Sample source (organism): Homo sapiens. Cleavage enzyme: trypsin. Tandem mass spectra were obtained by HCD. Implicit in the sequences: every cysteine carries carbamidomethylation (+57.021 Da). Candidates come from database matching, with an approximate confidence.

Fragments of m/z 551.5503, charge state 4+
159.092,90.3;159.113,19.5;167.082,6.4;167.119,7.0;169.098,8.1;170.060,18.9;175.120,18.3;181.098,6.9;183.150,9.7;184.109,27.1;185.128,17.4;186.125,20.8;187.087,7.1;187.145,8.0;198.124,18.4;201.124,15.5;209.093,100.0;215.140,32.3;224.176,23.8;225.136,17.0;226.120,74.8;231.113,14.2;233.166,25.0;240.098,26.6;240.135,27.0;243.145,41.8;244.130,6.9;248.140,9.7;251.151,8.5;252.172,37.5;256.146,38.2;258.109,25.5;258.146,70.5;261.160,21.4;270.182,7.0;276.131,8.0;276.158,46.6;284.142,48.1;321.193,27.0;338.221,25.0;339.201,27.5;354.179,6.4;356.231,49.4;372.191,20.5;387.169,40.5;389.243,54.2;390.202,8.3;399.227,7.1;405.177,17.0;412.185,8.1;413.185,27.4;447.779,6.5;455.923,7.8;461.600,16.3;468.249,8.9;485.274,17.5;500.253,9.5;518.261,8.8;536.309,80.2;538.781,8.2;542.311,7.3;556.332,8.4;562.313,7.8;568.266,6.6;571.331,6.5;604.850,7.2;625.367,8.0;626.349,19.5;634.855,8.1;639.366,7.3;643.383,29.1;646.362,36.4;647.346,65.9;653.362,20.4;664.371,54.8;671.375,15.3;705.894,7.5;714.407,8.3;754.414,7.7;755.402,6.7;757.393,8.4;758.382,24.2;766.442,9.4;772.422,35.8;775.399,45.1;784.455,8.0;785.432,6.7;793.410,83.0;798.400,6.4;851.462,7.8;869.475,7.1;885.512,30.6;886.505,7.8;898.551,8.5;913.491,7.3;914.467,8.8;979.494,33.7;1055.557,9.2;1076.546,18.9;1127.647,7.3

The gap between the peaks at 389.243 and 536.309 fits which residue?
The gap comes to 147.066. The residue that fits is phenylalanine (F), residue mass 147.068.

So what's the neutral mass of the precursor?
2202.172 Da, calculated as (m/z − 1.00728) × 4.

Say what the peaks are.
Imm-W: 159.092
internal-GK: 186.125
internal-LT-CO: 187.145
internal-LT: 215.140
b2-H2O: 225.136
b2-NH3: 226.120
internal-FL-CO: 233.166
internal-EQ-H2O: 240.098
b2: 243.145
internal-KD: 244.130
internal-PW-CO: 256.146
internal-EQ: 258.109
y2-H2O: 258.146
internal-FL: 261.160
y2: 276.158
internal-PW: 284.142
b3-H2O: 338.221
b3-NH3: 339.201
b3: 356.231
internal-FLE-H2O: 372.191
internal-EQF-H2O: 387.169
y3: 389.243
internal-FLE: 390.202
internal-EQF: 405.177
internal-PWE: 413.185
b4-NH3: 468.249
b4: 485.274
internal-EQFL: 518.261
y4: 536.309
y8^2: 538.781
y5-H2O: 646.362
y5-NH3: 647.346
b6-NH3: 653.362
y5: 664.371
b12^2: 705.894
y6-H2O: 775.399
y6: 793.410
y14-NH3^2: 851.462
y7: 979.494
y8: 1076.546
b10: 1127.647

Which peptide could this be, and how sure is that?
NKLEGKDKLTPWEQFLEK (prob. 99%)

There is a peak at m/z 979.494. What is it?
Ion: y7. m/z: 979.494. Corresponds to the last 7 residues (WEQFLEK), charge 1+.

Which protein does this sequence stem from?
ESF1 homolog (ESF1, Q9H501), residues 621 to 638.